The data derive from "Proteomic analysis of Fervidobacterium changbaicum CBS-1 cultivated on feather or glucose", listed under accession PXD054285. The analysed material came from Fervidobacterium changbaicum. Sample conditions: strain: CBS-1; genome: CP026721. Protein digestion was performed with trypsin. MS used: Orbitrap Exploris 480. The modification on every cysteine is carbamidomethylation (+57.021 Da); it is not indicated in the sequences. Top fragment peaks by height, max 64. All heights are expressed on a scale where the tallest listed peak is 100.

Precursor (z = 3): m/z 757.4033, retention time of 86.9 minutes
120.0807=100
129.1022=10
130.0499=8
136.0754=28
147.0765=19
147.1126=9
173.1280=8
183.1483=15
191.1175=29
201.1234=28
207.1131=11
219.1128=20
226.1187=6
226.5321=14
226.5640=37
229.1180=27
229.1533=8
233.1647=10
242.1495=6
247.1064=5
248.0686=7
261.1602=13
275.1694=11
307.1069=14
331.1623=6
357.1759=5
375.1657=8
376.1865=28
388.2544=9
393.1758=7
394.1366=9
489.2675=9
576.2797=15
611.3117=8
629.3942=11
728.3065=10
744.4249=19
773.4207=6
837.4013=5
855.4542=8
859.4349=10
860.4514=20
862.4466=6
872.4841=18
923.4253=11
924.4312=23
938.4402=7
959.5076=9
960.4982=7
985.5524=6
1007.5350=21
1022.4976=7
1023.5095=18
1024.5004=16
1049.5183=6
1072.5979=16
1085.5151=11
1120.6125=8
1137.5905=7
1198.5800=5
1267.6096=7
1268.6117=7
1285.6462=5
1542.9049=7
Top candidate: FAEEGGHPIFLSIQDIQLGAK
How sure: 90%
Chemical formula: C104H160N26O31; Calculated monoisotopic mass: 2269.1743 Da; Mass error: +6.1 ppm; Intensity explained: 42%; Backbone bonds with an ion: 12 of 20; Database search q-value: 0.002; Source protein: Ornithine carbamoyltransferase (argF, A0ABX5QQI8); Observed mass: 2269.188 Da; Specificity: one end was not made by the enzyme; Order taken from the database: F1-A2, E3-H7, P8-I9, I16-Q17, G19-A20
Ions assigned: 147.1126 y1; 275.1694 y3; 388.2544 y4; 629.3942 y6; 744.4249 y7; 872.4841 y8; 985.5524 y9; 1072.5979 y10; 1542.9049 y14; 219.1128 b2; 728.3065 b7; 938.4402 b9; 1085.5151 b10; 1198.5800 b11; 1285.6462 b12; 129.1022 y1-H2O; 201.1234 y2-NH3; 855.4542 y8-NH3; 1267.6096 b12-H2O; 191.1175 a2; 242.1495 internal LGA; 357.1759 internal IQD; 120.0807 immonium F; 1268.6117 b12-H2O isotope